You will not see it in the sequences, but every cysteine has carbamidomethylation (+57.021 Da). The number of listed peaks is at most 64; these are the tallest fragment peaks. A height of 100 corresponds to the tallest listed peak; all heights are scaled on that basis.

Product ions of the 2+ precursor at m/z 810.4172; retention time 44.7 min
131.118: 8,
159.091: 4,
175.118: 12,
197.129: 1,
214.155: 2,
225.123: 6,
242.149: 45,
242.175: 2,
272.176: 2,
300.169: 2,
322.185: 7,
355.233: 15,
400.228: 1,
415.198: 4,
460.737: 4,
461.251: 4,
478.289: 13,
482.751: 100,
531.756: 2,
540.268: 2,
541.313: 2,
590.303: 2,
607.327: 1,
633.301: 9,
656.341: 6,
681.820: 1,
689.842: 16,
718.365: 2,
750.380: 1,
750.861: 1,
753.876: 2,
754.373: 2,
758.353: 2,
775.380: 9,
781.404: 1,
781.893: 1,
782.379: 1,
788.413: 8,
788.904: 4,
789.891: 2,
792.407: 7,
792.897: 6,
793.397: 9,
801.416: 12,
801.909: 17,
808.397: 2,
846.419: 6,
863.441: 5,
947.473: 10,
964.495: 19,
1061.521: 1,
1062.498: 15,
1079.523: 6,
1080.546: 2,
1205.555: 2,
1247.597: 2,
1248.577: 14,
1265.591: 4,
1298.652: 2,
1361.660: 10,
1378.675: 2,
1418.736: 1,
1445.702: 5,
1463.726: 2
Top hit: LQLWDTAGQERFR
Conf.: very weak
Next best: LQIWDTAGQERFR (very weak); IQLWDTAGQERFR (very weak)
Precursor neutral mass: 1618.820 Da
Fragment matches for the leading candidate: 159.091: imm W | 175.118: y1 | 214.155: a2 | 225.123: b2-NH3 | 242.149: b2 | 272.176: internal-LW-CO | 300.169: internal-LW | 322.185: y2 | 355.233: b3 | 415.198: internal-LWD | 478.289: y3 | 482.751: y8²⁺ | 531.756: y9-NH3²⁺ | 540.268: y9²⁺ | 541.313: b4 | 590.303: y4-NH3 | 607.327: y4 | 633.301: y10²⁺ | 656.341: b5 | 689.842: y11²⁺ | 718.365: y5-NH3 | 753.876: y12²⁺ | 754.373: y12²⁺ isotope | 775.380: y6-NH3 | 792.407: y6 | 801.416: precursor-H2O²⁺ | 801.909: precursor-NH3²⁺ | 846.419: y7-NH3 | 863.441: y7 | 947.473: y8-NH3 | 964.495: y8 | 1061.521: y9-H2O | 1062.498: y9-NH3 | 1079.523: y9 | 1247.597: y10-H2O | 1248.577: y10-NH3 | 1265.591: y10 | 1298.652: b11 | 1361.660: y11-NH3 | 1378.675: y11 | 1445.702: b12

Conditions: Taxon: Homo sapiens. Digest: trypsin. Fragment ions were generated by HCD.